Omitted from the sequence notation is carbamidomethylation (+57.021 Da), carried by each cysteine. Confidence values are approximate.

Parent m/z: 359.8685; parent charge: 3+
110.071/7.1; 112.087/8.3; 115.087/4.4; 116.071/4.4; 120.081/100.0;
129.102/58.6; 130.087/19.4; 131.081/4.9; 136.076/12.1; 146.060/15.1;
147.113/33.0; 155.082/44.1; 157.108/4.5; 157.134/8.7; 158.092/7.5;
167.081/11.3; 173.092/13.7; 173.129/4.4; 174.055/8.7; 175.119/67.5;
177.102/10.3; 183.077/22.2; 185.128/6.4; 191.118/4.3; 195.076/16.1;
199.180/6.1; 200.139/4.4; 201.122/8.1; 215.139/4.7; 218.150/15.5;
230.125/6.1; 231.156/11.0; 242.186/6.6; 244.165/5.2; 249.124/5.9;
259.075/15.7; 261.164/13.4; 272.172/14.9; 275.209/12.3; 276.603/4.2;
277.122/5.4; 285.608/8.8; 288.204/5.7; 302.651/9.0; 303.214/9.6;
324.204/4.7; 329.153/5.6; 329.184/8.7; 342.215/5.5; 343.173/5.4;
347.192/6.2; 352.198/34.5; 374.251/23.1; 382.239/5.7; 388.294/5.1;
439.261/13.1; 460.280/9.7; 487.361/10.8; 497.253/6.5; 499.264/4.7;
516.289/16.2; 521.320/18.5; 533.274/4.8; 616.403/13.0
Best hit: EAGGFEVIKK [near certain]
Modified residues: none; Elemental formula: C49H80N12O15; Theoretical neutral mass: 1076.5866 Da; Cleavages seen: 7 of 9; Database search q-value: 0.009; From protein: Glutamine synthetase (LOC100824429, I1H7X9); Residues: 259-268; Organism: Brachypodium distachyon; Stretches of unproven order: E1-A2
Marked peaks:
120.081 Imm-F
129.102 y1-H2O+
130.087 y1-NH3+
147.113 y1+
173.092 a2+
183.077 b2-H2O+
275.209 y2+
382.239 y6++
388.294 y3+
439.261 y8++
487.361 y4+
616.403 y5+

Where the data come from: The sample was obtained from Brachypodium distachyon. Proteins were cut into peptides with trypsin. MS/MS on Q Exactive HF, fragmentation by HCD.